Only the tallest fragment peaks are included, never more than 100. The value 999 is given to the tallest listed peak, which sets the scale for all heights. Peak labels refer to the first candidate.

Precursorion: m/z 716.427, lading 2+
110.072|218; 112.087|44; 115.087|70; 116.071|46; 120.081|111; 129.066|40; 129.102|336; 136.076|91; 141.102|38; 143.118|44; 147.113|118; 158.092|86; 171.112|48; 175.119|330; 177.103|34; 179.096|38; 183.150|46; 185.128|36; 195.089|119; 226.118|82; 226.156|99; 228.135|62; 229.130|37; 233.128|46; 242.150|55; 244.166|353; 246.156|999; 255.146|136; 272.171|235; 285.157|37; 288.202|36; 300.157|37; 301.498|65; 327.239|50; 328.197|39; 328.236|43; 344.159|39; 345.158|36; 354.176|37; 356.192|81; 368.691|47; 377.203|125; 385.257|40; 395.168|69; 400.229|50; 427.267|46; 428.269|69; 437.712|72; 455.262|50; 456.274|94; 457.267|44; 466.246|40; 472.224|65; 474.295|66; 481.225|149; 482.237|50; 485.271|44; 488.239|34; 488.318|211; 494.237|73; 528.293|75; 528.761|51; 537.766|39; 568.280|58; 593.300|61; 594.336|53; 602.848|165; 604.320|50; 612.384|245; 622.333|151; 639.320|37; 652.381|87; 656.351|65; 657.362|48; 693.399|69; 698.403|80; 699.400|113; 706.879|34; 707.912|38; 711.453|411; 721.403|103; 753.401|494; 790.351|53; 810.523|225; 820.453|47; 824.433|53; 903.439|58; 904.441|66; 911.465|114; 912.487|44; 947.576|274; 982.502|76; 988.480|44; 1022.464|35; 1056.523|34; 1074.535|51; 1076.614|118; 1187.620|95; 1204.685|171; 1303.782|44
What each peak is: y1 175.119 | y2 272.171 | y3 385.257 | y6 612.384 | y7 711.453 | y8 810.523 | y9 947.576 | y9^2 474.295 | y10 1076.614 | y12 1204.685 | y12^2 602.848 | y13^2 652.381 | b5 485.271 | b6 622.333 | b7 721.403 | y1-NH3 158.092 | y2-NH3 255.146 | y12-NH3^2 594.336 | b6-H2O 604.320 | prec-NH3^2 707.912 | int. GAEH 395.168 | H immonium 110.072 | R-NH3 immonium 112.087
Best candidate: KVGAEHVVGVALPR (99%)
Chemical formula: C64H110N20O17
Theoretical neutral mass: 1430.8358 Da
Matched intensity: 33%
Cleavages seen: 10 of 13
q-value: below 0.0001
Probably co-isolated: LGGFQERDPYASAPQQQPR [z=3] - b2 171.112 | b3 228.135 | y3 400.229 | y4 528.293 | y5 656.351 | y6 753.401 | b8 903.439

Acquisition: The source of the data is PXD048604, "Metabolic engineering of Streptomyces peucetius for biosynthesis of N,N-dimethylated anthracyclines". The biological material was derived from Streptomyces peucetius subsp. caesius. The protease used was trypsin. How were the spectra acquired? On Q Exactive HF, using HCD.